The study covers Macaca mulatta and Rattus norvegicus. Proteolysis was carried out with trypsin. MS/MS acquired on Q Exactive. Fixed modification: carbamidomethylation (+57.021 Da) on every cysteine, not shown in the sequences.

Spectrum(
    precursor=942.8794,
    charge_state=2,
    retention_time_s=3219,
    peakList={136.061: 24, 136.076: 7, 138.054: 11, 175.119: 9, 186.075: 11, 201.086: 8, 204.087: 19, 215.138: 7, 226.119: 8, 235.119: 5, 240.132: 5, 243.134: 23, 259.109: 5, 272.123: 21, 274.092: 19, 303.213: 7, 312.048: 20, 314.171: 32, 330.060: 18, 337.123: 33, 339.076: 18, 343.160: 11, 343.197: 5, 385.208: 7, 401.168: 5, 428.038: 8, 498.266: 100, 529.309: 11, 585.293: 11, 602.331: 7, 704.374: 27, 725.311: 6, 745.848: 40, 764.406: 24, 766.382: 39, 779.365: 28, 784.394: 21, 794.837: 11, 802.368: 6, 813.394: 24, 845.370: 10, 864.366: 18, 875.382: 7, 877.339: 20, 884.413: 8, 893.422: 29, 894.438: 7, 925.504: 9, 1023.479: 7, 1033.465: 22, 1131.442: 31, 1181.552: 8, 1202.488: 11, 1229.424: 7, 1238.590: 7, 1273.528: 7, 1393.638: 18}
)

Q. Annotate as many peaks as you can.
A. [(175.119, "y1"), (498.266, "y4"), (877.339, "y7"), (1229.424, "y11"), (243.134, "b2"), (314.171, "b3"), (385.208, "b4"), (585.293, "b6"), (779.365, "y7-H3PO4"), (1131.442, "y11-H3PO4"), (1273.528, "y13-H3PO4"), (215.138, "a2"), (272.123, "EAA internal"), (343.160, "AAEA internal"), (401.168, "EAAE internal")]

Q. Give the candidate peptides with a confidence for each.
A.
1) LEAAEAAGGAS[+79.9663]PDS[+79.9663]PPER | 0.90

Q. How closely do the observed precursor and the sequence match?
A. +5.5 ppm, based on a calculated m/z of 942.8743.

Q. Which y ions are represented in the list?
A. y1, y4, y7 and y11.

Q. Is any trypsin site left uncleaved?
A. None were missed.

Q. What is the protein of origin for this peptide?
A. CACN subunit beta associated regulatory protein (CBARP, A0A1D5QX20, Macaca mulatta), residues 436 to 453.